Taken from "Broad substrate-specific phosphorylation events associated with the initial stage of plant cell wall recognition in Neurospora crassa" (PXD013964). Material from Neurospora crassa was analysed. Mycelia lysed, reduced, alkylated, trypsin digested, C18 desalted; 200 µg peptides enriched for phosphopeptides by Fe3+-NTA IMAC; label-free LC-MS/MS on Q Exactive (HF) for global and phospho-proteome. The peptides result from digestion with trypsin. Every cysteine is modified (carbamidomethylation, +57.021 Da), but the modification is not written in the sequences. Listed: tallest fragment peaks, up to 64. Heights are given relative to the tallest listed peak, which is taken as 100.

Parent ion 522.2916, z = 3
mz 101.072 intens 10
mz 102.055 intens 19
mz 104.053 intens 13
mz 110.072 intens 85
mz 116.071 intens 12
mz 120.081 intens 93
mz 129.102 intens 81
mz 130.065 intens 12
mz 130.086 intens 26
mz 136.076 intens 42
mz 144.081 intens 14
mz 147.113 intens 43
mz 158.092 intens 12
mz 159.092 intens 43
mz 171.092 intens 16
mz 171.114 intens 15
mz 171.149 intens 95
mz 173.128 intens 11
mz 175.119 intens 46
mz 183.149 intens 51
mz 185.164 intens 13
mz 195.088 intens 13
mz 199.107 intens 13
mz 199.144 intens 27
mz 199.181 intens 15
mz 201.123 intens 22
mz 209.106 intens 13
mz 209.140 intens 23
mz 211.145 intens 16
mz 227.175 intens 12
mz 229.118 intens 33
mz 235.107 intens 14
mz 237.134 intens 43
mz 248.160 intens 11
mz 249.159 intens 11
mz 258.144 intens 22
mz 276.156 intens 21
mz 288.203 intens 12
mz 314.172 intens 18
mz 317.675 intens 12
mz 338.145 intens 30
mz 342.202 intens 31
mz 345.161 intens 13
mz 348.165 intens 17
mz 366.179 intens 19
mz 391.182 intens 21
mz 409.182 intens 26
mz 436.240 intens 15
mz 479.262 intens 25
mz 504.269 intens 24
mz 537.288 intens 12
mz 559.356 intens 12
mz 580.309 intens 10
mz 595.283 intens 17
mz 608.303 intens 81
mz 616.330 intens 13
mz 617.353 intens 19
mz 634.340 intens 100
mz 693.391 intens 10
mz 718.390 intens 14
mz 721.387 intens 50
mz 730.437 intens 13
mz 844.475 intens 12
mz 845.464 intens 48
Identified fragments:
y_1: 147.113
y_2: 248.160
y_4: 436.240
y_5: 537.288
y_6: 634.340
y_6++: 317.675
y_8: 844.475
b_2: 237.134
b_3: 366.179
b_4: 479.262
b_5: 608.303
b_6: 721.387
y_1-H2O: 129.102
y_1-NH3: 130.086
y_2-NH3++: 116.071
y_6-H2O: 616.330
b_3-H2O: 348.165
a_2: 209.140
a_5: 580.309
a_6: 693.391
int VEI: 342.202
int TSTT: 391.182
imm(E): 102.055
imm(H): 110.072
Top hit: HVEIEIPIPTSTTK
P(correct): 0.99
Modified residues: none
Calculated monoisotopic mass: 1563.8508 Da
Precursor error: +1.4 ppm
Bonds covered: 10 of 13
Species: Neurospora crassa